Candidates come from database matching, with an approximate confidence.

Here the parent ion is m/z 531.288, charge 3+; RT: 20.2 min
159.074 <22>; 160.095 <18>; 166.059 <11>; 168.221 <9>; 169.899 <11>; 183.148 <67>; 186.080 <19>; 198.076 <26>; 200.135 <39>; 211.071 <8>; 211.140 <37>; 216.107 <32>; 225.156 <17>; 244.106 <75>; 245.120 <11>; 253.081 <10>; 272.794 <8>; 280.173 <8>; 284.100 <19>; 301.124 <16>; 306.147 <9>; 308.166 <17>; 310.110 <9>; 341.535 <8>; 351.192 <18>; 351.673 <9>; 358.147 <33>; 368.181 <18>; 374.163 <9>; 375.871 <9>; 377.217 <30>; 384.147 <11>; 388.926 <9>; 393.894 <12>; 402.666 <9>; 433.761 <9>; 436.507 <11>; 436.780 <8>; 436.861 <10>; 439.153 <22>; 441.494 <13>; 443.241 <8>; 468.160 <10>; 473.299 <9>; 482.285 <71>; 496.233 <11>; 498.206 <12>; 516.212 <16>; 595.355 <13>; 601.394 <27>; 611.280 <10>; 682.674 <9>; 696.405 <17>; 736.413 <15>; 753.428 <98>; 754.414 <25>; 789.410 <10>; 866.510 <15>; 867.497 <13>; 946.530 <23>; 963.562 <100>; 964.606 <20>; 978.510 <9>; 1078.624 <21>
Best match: SAGWNIPIGTLLHRG
Posterior probability: 0.50
Runners-up: SAGWNIPIGTLIHRG 0.50
The I/L forms fit the peaks equally well.
Measured neutral mass: 1590.842 Da
Peak annotations, taking the likeliest candidate: 482.285 y4 | 595.355 y5 | 696.405 y6 | 753.428 y7 | 377.217 y7²⁺ | 866.510 y8 | 433.761 y8²⁺ | 963.562 y9 | 159.074 b2 | 516.212 b5 | 736.413 y7-NH3 | 946.530 y9-NH3 | 498.206 b5-H2O | 611.280 b6-H2O | 358.147 int(GWN)

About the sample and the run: The biological source of the sample is Gallus gallus. The peptides come from proteins digested with trypsin.